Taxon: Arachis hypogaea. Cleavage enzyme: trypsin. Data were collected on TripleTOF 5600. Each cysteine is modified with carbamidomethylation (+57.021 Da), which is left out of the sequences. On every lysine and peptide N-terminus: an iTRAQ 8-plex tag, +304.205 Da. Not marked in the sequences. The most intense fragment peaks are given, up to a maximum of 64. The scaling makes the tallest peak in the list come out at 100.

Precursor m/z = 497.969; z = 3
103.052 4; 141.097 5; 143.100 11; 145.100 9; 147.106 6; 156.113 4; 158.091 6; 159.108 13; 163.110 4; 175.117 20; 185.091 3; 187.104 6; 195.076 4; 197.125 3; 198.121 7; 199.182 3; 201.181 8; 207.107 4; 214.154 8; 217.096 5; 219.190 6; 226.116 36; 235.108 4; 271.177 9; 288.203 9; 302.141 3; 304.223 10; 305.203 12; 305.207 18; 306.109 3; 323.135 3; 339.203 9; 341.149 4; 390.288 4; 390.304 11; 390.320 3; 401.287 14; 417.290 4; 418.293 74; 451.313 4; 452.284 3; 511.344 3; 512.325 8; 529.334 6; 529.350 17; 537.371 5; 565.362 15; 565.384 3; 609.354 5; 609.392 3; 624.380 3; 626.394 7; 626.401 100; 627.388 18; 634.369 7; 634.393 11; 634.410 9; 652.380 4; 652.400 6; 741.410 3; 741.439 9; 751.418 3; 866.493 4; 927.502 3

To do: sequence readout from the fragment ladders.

Precursor m/z = 497.969, charge = 3+, neutral mass = 1490.885 Da.

y-ion series, C-terminus onward, starting at 19.018 (water plus a proton):
y1 175.117: +156.099 = R
y2 288.203: +113.086 = L/I
y3 401.287: +113.084 = L/I
y4 529.350: +128.063 = Q
y5 626.401: +97.051 = P
y6 741.439: +115.038 = D
The last y ion falls 750.45 short of MH+, which corresponds to an unresolved gap

Take a proton (1.007) as the start and read the b series from the N-terminus:
b1 418.293: +417.286 = L/I with the terminal +304.21
b2 565.362: +147.069 = F
b3 652.400: +87.038 = S
b5 866.493: +214.093 = a gap consistent with D + V

From b 652.400, y 741.439 and the neutral mass: 99.06 = V

Matched to IFSVDPQILR, 1490.876 Da calc. Note that the steps do not separate L from I.

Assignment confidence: 99%
Fragment annotation:
158.091: y1-NH3
175.117: y1
217.096: internal FS-H2O
235.108: internal FS
271.177: y2-NH3
288.203: y2
339.203: internal PQI
390.304: a1
401.287: y3
418.293: b1
452.284: internal PQIL
512.325: y4-NH3
529.350: y4
537.371: a2
565.362: b2
626.401: y5
634.393: b3-H2O
652.400: b3
741.439: y6
866.493: b5